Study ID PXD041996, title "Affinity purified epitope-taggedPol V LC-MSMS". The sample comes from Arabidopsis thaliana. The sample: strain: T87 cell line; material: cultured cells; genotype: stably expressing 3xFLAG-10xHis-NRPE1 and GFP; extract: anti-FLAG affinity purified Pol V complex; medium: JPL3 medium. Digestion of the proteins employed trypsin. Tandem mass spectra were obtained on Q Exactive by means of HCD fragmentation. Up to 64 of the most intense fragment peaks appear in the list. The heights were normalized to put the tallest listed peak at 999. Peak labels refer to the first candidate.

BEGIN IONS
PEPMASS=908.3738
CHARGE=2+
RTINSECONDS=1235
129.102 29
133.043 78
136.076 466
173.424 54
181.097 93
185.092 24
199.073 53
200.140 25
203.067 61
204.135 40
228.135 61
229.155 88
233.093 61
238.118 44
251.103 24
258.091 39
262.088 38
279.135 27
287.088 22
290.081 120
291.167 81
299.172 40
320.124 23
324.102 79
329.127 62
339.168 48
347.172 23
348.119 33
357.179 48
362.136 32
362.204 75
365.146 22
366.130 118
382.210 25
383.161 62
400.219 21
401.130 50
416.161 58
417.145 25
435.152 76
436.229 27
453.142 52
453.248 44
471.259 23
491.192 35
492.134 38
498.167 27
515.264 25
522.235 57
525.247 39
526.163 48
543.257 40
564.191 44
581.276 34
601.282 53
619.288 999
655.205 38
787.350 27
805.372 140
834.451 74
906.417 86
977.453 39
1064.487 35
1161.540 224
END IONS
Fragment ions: 204.135 is y2+ | 291.167 is y3+ | 362.204 is y4+ | 522.235 is y5+ | 619.288 is y6+ | 805.372 is y7+ | 906.417 is y8+ | 977.453 is y9+ | 1064.487 is y10+ | 1161.540 is y11+ | 581.276 is y11++ | 203.067 is b2+ | 366.130 is b3+ | 526.163 is b4+ | 655.205 is b5+ | 129.102 is y1-H2O+ | 601.282 is y6-H2O+ | 787.350 is y7-H2O+ | 348.119 is b3-H2O+ | 498.167 is a4+ | 185.092 is internal PS | 258.091 is internal PC(cam) | 262.088 is internal C(cam)E-CO | 290.081 is internal C(cam)E | 324.102 is internal YC(cam) | 329.127 is internal PC(cam)A | 357.179 is internal PSAT | 416.161 is internal PC(cam)AS | 453.142 is internal YC(cam)E | 543.257 is internal PSATW | 133.043 is imm C(cam) | 136.076 is imm Y
Assignment: SDYC(cam)EPSATWPC(cam)ASGK
Confidence: 0.99
Mods: carbamidomethylation on C4 and carbamidomethylation on C12; Elemental formula: C76H110N20O28S2; Calculated monoisotopic mass: 1814.7240 Da; Mass error: +5.0 ppm; Backbone bonds with an ion: 13 of 15; Precursor neutral mass: 1814.733 Da; Order taken from the database: S1-D2, G15-K16